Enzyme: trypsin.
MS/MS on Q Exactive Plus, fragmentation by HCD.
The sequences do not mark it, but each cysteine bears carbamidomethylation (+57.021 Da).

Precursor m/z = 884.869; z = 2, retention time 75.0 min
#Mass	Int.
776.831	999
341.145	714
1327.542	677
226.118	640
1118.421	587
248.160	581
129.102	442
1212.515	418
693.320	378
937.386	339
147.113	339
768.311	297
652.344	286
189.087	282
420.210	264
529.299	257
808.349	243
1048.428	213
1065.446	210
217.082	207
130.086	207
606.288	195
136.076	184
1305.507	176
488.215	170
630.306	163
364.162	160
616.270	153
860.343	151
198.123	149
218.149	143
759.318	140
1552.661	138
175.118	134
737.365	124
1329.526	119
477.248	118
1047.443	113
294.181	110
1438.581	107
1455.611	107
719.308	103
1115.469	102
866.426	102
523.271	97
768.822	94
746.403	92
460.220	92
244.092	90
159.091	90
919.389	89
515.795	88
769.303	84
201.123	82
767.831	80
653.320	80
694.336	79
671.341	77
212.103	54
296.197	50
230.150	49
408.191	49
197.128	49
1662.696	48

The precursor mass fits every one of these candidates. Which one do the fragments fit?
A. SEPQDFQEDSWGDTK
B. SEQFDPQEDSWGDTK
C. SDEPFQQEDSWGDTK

A, namely SEPQDFQEDSWGDTK.

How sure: high
Interpreted peaks:
147.113: y1
248.160: y2
420.210: y4
606.288: y5
693.320: y6
808.349: y7
937.386: y8
1065.446: y9
1212.515: y10
1327.542: y11
1455.611: y12
1552.661: y13
776.831: y13++
217.082: b2
129.102: y1-H2O
130.086: y1-NH3
230.150: y2-H2O
919.389: y8-H2O
1047.443: y9-H2O
1048.428: y9-NH3
1438.581: y12-NH3
767.831: y13-H2O++
768.311: y13-NH3++
189.087: a2
198.123: int(PQ-CO)
226.118: int(PQ)
244.092: int(QD)
341.145: int(PQD)
488.215: int(PQDF)
616.270: int(PQDFQ)
159.091: immonium W